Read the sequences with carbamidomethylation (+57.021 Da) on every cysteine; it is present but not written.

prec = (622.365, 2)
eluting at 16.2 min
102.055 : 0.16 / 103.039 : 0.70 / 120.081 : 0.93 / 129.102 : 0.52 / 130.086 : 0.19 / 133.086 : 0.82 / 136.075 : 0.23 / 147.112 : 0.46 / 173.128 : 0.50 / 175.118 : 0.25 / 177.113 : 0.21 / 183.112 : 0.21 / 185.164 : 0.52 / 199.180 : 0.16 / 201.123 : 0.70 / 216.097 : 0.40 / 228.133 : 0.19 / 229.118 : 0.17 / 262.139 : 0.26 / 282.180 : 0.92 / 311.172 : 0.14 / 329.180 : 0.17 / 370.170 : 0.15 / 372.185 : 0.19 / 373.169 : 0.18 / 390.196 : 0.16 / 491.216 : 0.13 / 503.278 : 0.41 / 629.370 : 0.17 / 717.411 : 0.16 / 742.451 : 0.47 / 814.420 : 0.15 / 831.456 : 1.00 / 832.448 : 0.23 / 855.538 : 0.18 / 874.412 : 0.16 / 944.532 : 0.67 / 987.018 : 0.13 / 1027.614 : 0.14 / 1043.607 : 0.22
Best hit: LSVLNTIIQDK (prob. 0.99)
Elemental formula: C55H98N14O18
Calculated monoisotopic mass: 1242.7184 Da
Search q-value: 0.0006
Observed mass: 1242.715 Da
Order not fixed by the main ion series: L1-S2, T6-I7
Assignments:
m/z 129.102: y1-H2O
m/z 130.086: y1-NH3
m/z 147.112: y1
m/z 173.128: a2
m/z 183.112: b2-H2O
m/z 201.123: b2
m/z 216.097: NT internal
m/z 228.133: LN internal
m/z 262.139: y2
m/z 282.180: b3-H2O
m/z 311.172: LNT-H2O internal
m/z 329.180: LNT internal
m/z 372.185: y3-H2O
m/z 373.169: y3-NH3
m/z 390.196: y3
m/z 503.278: y4
m/z 717.411: y6
m/z 814.420: y7-NH3
m/z 831.456: y7
m/z 944.532: y8
m/z 1043.607: y9

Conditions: Organisms in this study: Dictyostelium discoideum and Salmonella enterica subsp. enterica serovar Typhimurium str. 14028S. The sample: fraction: gel slice 4. The protease here was trypsin. The measurements used Q Exactive as the mass spectrometer and HCD for fragmentation.